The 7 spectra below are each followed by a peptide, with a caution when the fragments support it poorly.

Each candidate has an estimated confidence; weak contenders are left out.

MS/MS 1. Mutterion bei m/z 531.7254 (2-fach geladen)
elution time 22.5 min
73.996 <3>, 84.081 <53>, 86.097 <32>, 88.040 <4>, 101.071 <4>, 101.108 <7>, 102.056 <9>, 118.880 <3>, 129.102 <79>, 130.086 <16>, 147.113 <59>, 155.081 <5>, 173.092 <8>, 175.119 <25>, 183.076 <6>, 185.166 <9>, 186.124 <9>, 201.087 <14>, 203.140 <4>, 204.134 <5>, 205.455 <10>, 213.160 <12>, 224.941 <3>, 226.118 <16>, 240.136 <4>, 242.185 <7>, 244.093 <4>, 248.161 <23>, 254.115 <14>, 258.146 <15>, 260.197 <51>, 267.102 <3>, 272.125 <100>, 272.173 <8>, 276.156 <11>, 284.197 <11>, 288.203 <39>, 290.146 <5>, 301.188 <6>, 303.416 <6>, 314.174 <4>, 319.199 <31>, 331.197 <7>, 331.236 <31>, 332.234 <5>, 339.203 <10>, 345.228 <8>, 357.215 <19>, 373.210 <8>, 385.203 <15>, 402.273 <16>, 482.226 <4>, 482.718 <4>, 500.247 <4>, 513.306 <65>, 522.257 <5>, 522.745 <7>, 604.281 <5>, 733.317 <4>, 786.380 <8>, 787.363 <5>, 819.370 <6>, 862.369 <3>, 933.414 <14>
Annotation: 147.113 (y1), 276.156 (y2), 373.210 (y3), 604.281 (y5), 733.317 (y6), 862.369 (y7), 933.414 (y8), 201.087 (b2), 129.102 (y1-H2O), 130.086 (y1-NH3), 258.146 (y2-H2O), 183.076 (b2-H2O), 102.056 (a1), 173.092 (a2), 84.081 (immonium K-NH3), 101.108 (immonium K)
Top candidate: EAEEGC[Propionamide]PEK - 75%

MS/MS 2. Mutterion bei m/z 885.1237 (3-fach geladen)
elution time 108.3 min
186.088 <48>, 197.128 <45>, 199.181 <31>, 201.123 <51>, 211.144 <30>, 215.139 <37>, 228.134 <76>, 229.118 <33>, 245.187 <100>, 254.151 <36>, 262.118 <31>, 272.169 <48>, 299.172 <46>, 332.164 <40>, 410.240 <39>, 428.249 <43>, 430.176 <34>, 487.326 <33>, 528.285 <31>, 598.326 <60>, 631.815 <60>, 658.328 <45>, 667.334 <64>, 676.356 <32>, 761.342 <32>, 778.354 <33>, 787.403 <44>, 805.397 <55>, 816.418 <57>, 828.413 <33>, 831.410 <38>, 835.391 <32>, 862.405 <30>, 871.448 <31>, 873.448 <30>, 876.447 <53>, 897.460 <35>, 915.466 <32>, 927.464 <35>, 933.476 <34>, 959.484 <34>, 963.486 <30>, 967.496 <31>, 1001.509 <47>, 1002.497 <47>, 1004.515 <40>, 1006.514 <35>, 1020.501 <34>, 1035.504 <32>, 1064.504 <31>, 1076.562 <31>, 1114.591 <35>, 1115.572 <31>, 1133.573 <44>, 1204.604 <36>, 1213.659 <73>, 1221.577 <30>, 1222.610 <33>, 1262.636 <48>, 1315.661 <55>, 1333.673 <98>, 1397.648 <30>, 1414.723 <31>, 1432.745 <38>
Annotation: 245.187 (y2), 228.134 (b3), 428.249 (b5), 676.356 (b7), 805.397 (b8), 933.476 (b9), 1020.501 (b10), 1133.573 (b11), 1262.636 (b12), 1333.673 (b13), 1432.745 (b14), 1004.515 (y9-H2O), 1076.562 (y10-NH3), 1204.604 (y11-NH3), 410.240 (b5-H2O), 787.403 (b8-H2O), 915.466 (b9-H2O), 1002.497 (b10-H2O), 1115.572 (b11-H2O), 1315.661 (b13-H2O), 1414.723 (b14-H2O), 299.172 (internal AVQ), 332.164 (internal ISM)
Top candidate: GIGTVTFEQSIEAVQAISMFNGQLL - 90%
Modified residues: none | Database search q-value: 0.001 | Protein's organism: Homo sapiens

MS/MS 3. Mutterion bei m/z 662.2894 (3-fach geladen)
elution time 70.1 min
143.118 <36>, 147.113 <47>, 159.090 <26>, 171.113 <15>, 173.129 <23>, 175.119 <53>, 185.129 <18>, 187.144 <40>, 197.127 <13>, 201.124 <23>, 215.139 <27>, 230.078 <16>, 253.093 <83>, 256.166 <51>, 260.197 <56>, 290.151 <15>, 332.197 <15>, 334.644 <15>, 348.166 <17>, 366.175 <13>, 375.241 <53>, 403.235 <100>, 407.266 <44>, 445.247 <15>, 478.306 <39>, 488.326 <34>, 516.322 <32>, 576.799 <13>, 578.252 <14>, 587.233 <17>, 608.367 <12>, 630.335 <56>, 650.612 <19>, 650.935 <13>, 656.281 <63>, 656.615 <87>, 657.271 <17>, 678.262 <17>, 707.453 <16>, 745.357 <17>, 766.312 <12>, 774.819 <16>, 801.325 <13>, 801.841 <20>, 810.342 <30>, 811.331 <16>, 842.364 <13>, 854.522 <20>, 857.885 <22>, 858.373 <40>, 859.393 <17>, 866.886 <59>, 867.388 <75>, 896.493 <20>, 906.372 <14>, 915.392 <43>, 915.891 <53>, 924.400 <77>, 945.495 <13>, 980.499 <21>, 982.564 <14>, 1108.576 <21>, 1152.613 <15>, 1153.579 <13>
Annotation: 175.119 (y1), 445.247 (y5), 630.335 (y7), 745.357 (y8), 859.393 (y9), 587.233 (y11++), 774.819 (y14++), 810.342 (y15++), 866.886 (y16++), 924.400 (y17++), 253.093 (b2), 366.175 (b3), 678.262 (b11++), 842.364 (y9-NH3), 766.312 (y14-NH3++), 801.325 (y15-H2O++), 801.841 (y15-NH3++), 857.885 (y16-H2O++), 858.373 (y16-NH3++), 915.392 (y17-H2O++), 915.891 (y17-NH3++), 348.166 (b3-H2O), 656.281 (parent-H2O+++), 656.615 (parent-NH3+++), 185.129 (internal IA), 230.078 (internal ND), 332.197 (internal IAF), 867.388 (y16++ M+1)
Top candidate: HDIAFVEFENDGQAGAAR with a calcium ion in place of two protons (+37.947 Da) (unlocalised) - 90%
Protein's organism: Homo sapiens

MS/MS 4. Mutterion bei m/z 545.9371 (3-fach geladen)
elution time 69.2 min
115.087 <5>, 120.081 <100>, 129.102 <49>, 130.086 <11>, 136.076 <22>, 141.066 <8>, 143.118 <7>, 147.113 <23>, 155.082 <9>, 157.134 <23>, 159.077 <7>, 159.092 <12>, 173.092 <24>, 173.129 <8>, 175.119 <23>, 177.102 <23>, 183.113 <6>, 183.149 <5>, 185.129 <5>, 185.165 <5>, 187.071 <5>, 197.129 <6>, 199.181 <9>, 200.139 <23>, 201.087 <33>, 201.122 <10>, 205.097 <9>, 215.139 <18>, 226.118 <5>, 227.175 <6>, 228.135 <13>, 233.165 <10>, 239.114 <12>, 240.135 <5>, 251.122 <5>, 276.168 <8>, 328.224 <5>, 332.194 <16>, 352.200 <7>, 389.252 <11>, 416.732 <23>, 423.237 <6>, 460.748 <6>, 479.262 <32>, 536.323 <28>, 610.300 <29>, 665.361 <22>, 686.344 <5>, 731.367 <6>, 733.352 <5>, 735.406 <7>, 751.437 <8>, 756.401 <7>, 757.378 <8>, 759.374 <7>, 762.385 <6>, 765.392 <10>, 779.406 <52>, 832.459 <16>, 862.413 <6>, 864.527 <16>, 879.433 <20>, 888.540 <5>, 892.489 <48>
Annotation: 147.113 (y1), 332.194 (y3), 479.262 (y4), 240.135 (y4++), 610.300 (y5), 757.378 (y6), 185.129 (b2), 423.237 (b4), 536.323 (b5), 765.392 (b7), 879.433 (b8), 129.102 (y1-H2O), 130.086 (y1-NH3), 862.413 (b8-NH3), 157.134 (a2), 352.200 (internal ITH), 120.081 (immonium F)
Top candidate: AITHLNN[Deamidated]NFMFGQK - 45% or AITHLN[Deamidated]NNFMFGQK - 45%
The peaks do not settle the modification site.
Protein's organism: Homo sapiens

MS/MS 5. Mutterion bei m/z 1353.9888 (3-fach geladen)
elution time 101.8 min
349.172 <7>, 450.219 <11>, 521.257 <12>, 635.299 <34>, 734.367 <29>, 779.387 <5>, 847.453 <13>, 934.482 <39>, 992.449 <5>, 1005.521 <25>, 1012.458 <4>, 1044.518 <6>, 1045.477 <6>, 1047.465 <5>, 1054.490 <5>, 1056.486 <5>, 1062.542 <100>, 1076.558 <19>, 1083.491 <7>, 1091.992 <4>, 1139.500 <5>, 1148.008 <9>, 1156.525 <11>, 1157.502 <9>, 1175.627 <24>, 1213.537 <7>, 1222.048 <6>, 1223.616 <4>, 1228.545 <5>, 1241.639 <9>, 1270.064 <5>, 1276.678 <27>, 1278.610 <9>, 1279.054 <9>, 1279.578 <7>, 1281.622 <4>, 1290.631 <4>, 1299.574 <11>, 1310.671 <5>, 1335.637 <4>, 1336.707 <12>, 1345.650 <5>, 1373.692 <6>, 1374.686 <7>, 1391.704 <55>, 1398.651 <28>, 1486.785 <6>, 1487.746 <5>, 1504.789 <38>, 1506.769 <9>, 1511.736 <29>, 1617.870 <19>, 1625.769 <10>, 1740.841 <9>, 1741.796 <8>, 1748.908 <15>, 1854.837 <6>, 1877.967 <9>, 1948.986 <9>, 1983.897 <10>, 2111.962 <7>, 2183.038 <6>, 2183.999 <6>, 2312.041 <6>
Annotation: 349.172 (y3), 450.219 (y4), 521.257 (y5), 635.299 (y6), 734.367 (y7), 847.453 (y8), 934.482 (y9), 1005.521 (y10), 1062.542 (y11), 1175.627 (y12), 1276.678 (y13), 1391.704 (y14), 1504.789 (y15), 1617.870 (y16), 1748.908 (y17), 1877.967 (y18), 1948.986 (y19), 1054.490 (b10), 1228.545 (b11), 1299.574 (b12), 1398.651 (b13), 1511.736 (b14), 1625.769 (b15), 1854.837 (b17), 1983.897 (b18), 992.449 (b18++), 2111.962 (b20), 1056.486 (b20++), 1091.992 (b21++), 2312.041 (b22), 1156.525 (b22++), 1222.048 (b23++), 1044.518 (y11-H2O), 1373.692 (y14-H2O), 1374.686 (y14-NH3), 1486.785 (y15-H2O), 1487.746 (y15-NH3), 1012.458 (b19-NH3++), 1047.465 (b20-H2O++), 1083.491 (b21-NH3++), 1148.008 (b22-NH3++), 1213.537 (b23-NH3++), 1270.064 (b24-NH3++)
Top candidate: TEGNAFSPLHC[Propionamide]AVINDNEGAAEMLIDTLGASIVNATDSK - 65%

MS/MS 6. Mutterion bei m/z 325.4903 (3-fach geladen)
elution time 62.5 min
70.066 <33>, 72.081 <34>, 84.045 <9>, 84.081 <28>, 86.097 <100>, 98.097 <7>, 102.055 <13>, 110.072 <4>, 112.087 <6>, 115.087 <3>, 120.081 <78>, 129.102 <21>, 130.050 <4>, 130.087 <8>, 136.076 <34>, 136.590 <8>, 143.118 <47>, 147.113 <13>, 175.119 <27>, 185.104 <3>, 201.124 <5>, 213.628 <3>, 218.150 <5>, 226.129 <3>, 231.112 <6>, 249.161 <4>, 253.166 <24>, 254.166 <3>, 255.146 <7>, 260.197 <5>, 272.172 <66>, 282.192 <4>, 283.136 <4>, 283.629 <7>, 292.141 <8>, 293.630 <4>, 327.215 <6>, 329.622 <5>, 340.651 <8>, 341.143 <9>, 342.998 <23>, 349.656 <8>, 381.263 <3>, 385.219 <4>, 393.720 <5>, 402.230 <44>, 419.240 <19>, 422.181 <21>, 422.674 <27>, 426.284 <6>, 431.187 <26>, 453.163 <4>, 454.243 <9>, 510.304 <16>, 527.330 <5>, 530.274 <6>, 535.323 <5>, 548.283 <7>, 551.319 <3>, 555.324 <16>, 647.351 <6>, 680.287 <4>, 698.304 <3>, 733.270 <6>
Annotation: 147.113 (y1), 218.150 (y2), 292.141 (y5++), 698.304 (y6), 349.656 (y6++), 431.187 (y7++), 129.102 (y1-H2O), 130.087 (y1-NH3), 201.124 (y2-NH3), 453.163 (y4-NH3), 283.136 (y5-H2O++), 283.629 (y5-NH3++), 680.287 (y6-H2O), 340.651 (y6-H2O++), 341.143 (y6-NH3++), 422.181 (y7-H2O++), 422.674 (y7-NH3++), 249.161 (a2), 72.081 (immonium V), 84.081 (immonium K-NH3), 86.097 (immonium L/I), 136.076 (immonium Y)
Top candidate: LYDIDVAK with a calcium ion in place of two protons (+37.947 Da) (unlocalised) - 90%
Protein's organism: Homo sapiens

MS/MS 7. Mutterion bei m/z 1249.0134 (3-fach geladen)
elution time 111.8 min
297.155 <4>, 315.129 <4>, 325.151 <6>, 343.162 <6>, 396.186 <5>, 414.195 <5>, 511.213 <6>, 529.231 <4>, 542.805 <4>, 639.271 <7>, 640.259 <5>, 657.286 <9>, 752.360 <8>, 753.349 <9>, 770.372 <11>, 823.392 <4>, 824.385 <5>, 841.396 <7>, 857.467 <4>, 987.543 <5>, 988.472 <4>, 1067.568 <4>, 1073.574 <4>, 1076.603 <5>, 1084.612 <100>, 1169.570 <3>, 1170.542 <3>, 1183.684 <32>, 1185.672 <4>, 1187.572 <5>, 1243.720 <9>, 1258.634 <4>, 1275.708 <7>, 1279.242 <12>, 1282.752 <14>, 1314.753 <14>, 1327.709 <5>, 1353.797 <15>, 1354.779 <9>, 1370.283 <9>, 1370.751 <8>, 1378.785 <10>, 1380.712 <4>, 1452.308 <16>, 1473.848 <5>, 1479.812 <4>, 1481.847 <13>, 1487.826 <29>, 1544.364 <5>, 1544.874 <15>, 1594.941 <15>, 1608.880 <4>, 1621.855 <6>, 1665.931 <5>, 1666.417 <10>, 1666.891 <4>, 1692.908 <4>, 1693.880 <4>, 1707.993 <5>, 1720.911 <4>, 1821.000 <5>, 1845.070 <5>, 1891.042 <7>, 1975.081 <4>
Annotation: 987.543 (y9), 1084.612 (y10), 542.805 (y10++), 1183.684 (y11), 1282.752 (y12), 1353.797 (y13), 1481.847 (y14), 1594.941 (y15), 1707.993 (y16), 1845.070 (y17), 1243.720 (y24++), 1279.242 (y25++), 1314.753 (y26++), 1378.785 (y27++), 1452.308 (y28++), 1487.826 (y29++), 1544.364 (y30++), 1665.931 (y32++), 343.162 (b3), 414.195 (b4), 529.231 (b5), 657.286 (b6), 770.372 (b7), 841.396 (b8), 988.472 (b9), 1187.572 (b11), 1067.568 (y10-NH3), 1370.283 (y27-NH3++), 1692.908 (y33-NH3++), 325.151 (b3-H2O), 396.186 (b4-H2O), 511.213 (b5-H2O), 639.271 (b6-H2O), 640.259 (b6-NH3), 752.360 (b7-H2O), 753.349 (b7-NH3), 823.392 (b8-H2O), 824.385 (b8-NH3), 1169.570 (b11-H2O), 1170.542 (b11-NH3), 315.129 (internal ADQ), 1544.874 (y30++ M+1)
Top candidate: ENVADQIAFQAAGGLTALEHILQAVVPATNVNTVLR picked at isotope +1 - 99%
Modified residues: none | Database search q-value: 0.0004 | Protein's organism: Homo sapiens

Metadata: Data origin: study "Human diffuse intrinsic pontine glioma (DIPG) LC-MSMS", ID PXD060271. The sample was obtained from Homo sapiens. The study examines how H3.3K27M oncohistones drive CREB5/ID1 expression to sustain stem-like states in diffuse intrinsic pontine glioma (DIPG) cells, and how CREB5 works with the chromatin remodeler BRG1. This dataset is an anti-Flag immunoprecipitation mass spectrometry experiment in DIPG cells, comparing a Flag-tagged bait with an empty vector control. Conditions of this sample: material: cells; extract: anti-Flag immunoprecipitation. The digestion used trypsin. MS instrument: Q Exactive HF | fragmentation: HCD.